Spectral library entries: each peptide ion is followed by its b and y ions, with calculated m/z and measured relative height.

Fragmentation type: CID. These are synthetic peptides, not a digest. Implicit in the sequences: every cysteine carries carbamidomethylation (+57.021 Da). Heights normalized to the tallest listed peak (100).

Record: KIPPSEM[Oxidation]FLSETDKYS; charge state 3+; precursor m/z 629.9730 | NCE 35
> 199.108 1 y3++,
> 242.186 5 b2,
> 262.166 2 b5++,
> 269.113 3 y2,
> 326.687 1 b6++,
> 339.239 2 b3,
> 371.666 2 y6++,
> 397.208 3 y3,
> 400.205 2 b7++,
> 415.182 4 y7++,
> 436.292 2 b4,
> 471.724 4 y8++,
> 473.739 5 b8++,
> 512.235 7 y4,
> 523.324 5 b5,
> 530.281 20 b9++,
> 545.259 7 y9++,
> 573.797 21 b10++,
> 613.283 36 y5,
> 618.776 27 y10++,
> 638.318 4 b11++,
> 652.366 3 b6,
> 683.298 7 y11++,
> 688.842 10 b12++,
> 726.814 4 y12++,
> 742.325 7 y6,
> 746.355 11 b13++,
> 775.340 6 y13++,
> 799.402 9 b7,
> 810.403 57 b14++,
> 823.866 41 y14++,
> 829.357 20 y7,
> 880.408 34 y15++,
> 891.935 100 b15++,
> 942.441 3 y8,
> 946.470 4 b8,
> 1059.554 3 b9,
> 1089.510 1 y9

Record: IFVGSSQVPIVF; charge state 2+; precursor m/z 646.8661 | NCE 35
> 261.160 2 b2,
> 265.155 9 y2,
> 360.228 3 b3,
> 417.250 4 b4,
> 475.292 87 y4,
> 504.282 8 b5,
> 574.360 20 y5,
> 591.314 10 b6,
> 702.419 2 y6,
> 719.372 8 b7,
> 789.451 11 y7,
> 818.441 100 b8,
> 876.483 2 y8,
> 915.493 2 b9,
> 933.504 7 y9,
> 1028.578 33 b10,
> 1032.572 2 y10,
> 1127.646 22 b11

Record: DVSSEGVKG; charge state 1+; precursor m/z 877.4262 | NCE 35
> 302.135 4 b3,
> 303.203 2 y3,
> 360.224 35 y4,
> 389.167 10 b4,
> 489.267 6 y5,
> 518.209 13 b5,
> 575.231 49 b6,
> 576.299 41 y6,
> 663.331 53 y7,
> 674.299 95 b7,
> 762.399 100 y8,
> 802.394 19 b8

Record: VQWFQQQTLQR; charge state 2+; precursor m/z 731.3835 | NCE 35
> 228.134 9 b2,
> 303.178 14 y2,
> 414.214 14 b3,
> 416.262 16 y3,
> 451.246 2 y7++,
> 517.309 29 y4,
> 524.780 2 y8++,
> 561.282 9 b4,
> 617.820 100 y9++,
> 645.368 21 y5,
> 681.849 8 y10++,
> 689.341 12 b5,
> 773.426 27 y6,
> 817.399 10 b6,
> 901.485 31 y7,
> 945.458 15 b7,
> 1046.505 7 b8,
> 1048.553 40 y8,
> 1159.589 13 b9,
> 1234.633 52 y9,
> 1287.648 10 b10

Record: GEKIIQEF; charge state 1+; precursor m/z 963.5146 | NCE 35
> 315.166 4 b3,
> 423.187 2 y3,
> 428.250 55 b4,
> 536.271 6 y4,
> 541.334 68 b5,
> 649.356 8 y5,
> 669.393 47 b6,
> 777.451 31 y6,
> 798.436 100 b7